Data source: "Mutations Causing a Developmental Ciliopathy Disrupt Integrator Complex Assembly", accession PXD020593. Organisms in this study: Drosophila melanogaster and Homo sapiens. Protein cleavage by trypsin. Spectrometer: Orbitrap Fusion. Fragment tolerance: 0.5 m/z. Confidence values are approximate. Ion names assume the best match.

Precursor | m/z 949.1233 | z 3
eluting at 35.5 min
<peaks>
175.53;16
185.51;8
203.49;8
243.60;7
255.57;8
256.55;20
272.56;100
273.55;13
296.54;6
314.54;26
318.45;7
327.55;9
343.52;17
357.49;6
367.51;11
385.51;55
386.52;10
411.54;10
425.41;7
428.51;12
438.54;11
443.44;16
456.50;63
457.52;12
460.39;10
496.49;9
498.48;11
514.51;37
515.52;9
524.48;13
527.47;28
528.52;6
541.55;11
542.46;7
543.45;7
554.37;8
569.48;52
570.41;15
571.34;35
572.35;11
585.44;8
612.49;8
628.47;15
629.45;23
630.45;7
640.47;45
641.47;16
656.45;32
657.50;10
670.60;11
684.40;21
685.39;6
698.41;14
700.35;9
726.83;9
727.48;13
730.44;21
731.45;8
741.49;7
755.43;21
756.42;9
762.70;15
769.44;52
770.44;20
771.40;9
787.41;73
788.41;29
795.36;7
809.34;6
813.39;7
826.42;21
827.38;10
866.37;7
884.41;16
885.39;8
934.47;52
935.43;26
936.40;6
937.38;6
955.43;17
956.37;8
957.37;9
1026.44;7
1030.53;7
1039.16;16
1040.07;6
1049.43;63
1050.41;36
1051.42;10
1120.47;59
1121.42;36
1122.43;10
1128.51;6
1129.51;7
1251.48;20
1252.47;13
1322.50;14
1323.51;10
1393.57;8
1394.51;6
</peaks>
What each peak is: y2 = 272.56, y7 = 787.41, b5 = 456.50, y9 = 1049.43, y10 = 1120.47, y3 = 385.51, y8 = 934.47, b6 = 569.48, b8 = 769.44, b7 = 640.47, y4 = 514.51, y9 isotope = 1050.41, y10 isotope = 1121.42, y7 isotope = 788.41, y8 isotope = 935.43, y5 = 629.45, y6 = 730.44, b8 isotope = 770.44, y11 = 1251.48, b7 isotope = 641.47, y19++ = 1039.16, b6 isotope = 570.41, b15++ = 762.70, y11 isotope = 1252.47, b5 isotope = 457.52, b13++ = 670.60, y3 isotope = 386.52, y4-H2O = 496.49, b14++ = 726.83, y4 isotope = 515.52, y5-NH3 or a7 = 612.49, y13 = 1393.57, y6 isotope = 731.45, a8 = 741.49, b9 = 866.37, y5 isotope = 630.45, y13 isotope = 1394.51
Candidates:
1. AAIEALAEPTDEQLAAMADFGTDELPR (99%)
Elemental formula: C122H193N31O45S | Calculated mass: 2844.3488 Da | Error: -0.2 ppm | Explained intensity: 59% | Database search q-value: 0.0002 | Protein: Protein asunder (Asun, Q9VEX5) | Species: Drosophila melanogaster | Precursor neutral mass: 2844.348 Da